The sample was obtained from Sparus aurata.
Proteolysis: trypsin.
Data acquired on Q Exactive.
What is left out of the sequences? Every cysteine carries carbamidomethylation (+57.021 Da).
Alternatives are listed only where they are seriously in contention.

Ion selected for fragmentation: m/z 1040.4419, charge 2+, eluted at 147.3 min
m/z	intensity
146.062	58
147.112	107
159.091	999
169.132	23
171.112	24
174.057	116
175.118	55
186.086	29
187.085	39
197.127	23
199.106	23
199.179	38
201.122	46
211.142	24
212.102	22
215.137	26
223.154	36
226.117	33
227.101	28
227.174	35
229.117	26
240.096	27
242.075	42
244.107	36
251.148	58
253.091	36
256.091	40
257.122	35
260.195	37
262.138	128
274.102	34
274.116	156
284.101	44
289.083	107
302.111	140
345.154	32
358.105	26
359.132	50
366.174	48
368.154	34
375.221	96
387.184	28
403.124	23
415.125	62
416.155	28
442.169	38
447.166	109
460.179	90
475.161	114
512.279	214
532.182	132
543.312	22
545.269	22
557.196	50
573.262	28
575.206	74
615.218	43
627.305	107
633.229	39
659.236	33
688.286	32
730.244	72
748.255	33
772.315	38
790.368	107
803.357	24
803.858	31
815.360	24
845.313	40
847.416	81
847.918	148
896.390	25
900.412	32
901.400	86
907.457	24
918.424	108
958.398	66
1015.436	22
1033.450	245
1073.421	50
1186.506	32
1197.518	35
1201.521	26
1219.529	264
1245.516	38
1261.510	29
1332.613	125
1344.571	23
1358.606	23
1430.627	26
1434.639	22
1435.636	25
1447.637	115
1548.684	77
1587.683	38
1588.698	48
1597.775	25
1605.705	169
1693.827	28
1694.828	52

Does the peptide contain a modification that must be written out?
Yes. To be listed: acetylation on the N-terminus.

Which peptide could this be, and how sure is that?
(ac)-MDWGTDLWDQYDHIDK (almost certain)

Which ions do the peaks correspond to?
ion	m/z
a1	146.062
y1	147.112
imm(W)	159.091
b1	174.057
internal-DL-28	201.122
internal-HI-28	223.154
internal-DL	229.117
internal-WG	244.107
internal-HI	251.148
internal-DH	253.091
internal-GTD-18	256.091
y2	262.138
internal-GTD	274.102
internal-DW-28	274.116
b2	289.083
internal-DW	302.111
internal-WGT	345.154
internal-DWG	359.132
internal-DHI	366.174
y3	375.221
internal-GTDL	387.184
internal-YDH	416.155
a3	447.166
internal-DWGT	460.179
b3	475.161
y4	512.279
b4	532.182
b5-18	615.218
y5	627.305
b5	633.229
b6-18	730.244
b6	748.255
y6	790.368
y13^2	803.357
y13^2+i	803.858
y14^2	896.390
y7-18	900.412
y7-17	901.400
y7	918.424
y8-18	1015.436
y8	1033.450
y9-18	1201.521
y9	1219.529
y10	1332.613
y11	1447.637
y12	1548.684
y13-18	1587.683
y13-18+i	1588.698
y13	1605.705

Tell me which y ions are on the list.
y1, y2, y3, y4, y5, y6, y7, y8, y9, y10, y11, y12, y13 and y14.

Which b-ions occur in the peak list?
b1, b2, b3, b4, b5 and b6.